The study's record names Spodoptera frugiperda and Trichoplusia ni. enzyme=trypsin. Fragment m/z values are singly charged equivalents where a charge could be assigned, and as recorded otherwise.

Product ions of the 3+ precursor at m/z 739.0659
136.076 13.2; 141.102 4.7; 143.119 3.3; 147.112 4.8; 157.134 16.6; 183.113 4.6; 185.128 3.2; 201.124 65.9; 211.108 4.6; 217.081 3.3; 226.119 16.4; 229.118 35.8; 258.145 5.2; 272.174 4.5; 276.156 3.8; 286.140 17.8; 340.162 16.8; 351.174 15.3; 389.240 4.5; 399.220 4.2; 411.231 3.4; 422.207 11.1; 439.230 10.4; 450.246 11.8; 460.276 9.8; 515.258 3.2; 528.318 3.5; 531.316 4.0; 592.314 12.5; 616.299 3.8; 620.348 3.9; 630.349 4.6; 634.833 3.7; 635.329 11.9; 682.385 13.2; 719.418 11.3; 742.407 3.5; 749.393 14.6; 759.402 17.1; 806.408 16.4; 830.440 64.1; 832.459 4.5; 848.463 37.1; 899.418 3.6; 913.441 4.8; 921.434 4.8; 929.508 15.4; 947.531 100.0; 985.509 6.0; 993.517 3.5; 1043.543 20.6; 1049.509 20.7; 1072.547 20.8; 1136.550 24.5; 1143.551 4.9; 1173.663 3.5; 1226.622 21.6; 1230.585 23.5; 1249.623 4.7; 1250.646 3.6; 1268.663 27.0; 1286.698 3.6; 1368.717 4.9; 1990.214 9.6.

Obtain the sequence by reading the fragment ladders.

With a charge of 3+, the precursor at m/z 739.0659 amounts to 2214.176 Da as a neutral molecule.

Beginning at water plus a proton (19.018), read the y ions from the C-terminus:
y1 147.112: +128.094 = K
y2 276.156: +129.044 = E
y3 389.240: +113.084 = L/I
y4 460.276: +71.036 = A
y5 531.316: +71.040 = A
y7 759.402: +228.086 = possibly M + P, or N + N
y8 830.440: +71.038 = A
y9 929.508: +99.068 = V
y10 1043.543: +114.035 = N
y12 1268.663: +225.120 = possibly P + Q
Spacing between the final y ion and MH+: 946.52 = residues left unassigned

Series: b; read from: N-terminus; start: a proton (1.007):
b2 229.118: +228.111 = possibly D + L/I, or E + V, or M + P
b3 286.140: +57.022 = G
b4 399.220: +113.080 = L/I
b? 749.393: +350.173 = residues left unassigned
b? 848.463: +99.070 = V
b? 947.531: +99.068 = V
b? 1286.698: +339.167 = residues left unassigned

These steps get as far as (228.111 Da)GL(350.173 Da)VV(225.120 Da)NVA(228.086 Da)AALEK, leaving the gaps open. Read L as L or I.

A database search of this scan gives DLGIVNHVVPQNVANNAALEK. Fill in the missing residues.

The gap of 228.111 is DL, calculated 228.111.
The gap of 350.173 is VNH, calculated 350.170.
The gap of 225.120 is PQ, calculated 225.111.
The gap of 228.086 is NN, calculated 228.086.
The whole peptide comes to 2214.176 Da, against 2214.176 measured.

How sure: 0.99
Annotated peaks: 147.112 -> y(1), 157.134 -> int. AL-28, 185.128 -> int. AL, 201.124 -> a(2), 211.108 -> b(2)-18, 226.119 -> int. PQ, 229.118 -> b(2), 258.145 -> a(3), 276.156 -> y(2), 286.140 -> b(3), 340.162 -> int. PQN, 389.240 -> y(3), 399.220 -> b(4), 439.230 -> int. VPQN, 450.246 -> int. VNHV, 460.276 -> y(4), 531.316 -> y(5), 634.833 -> y(12)^2, 635.329 -> b(12)-17^2, 749.393 -> b(7), 759.402 -> y(7), 830.440 -> y(8), 848.463 -> b(8), 929.508 -> y(9), 947.531 -> b(9), 1043.543 -> y(10), 1250.646 -> y(12)-18, 1268.663 -> y(12), 1286.698 -> b(12), 1368.717 -> b(13)-17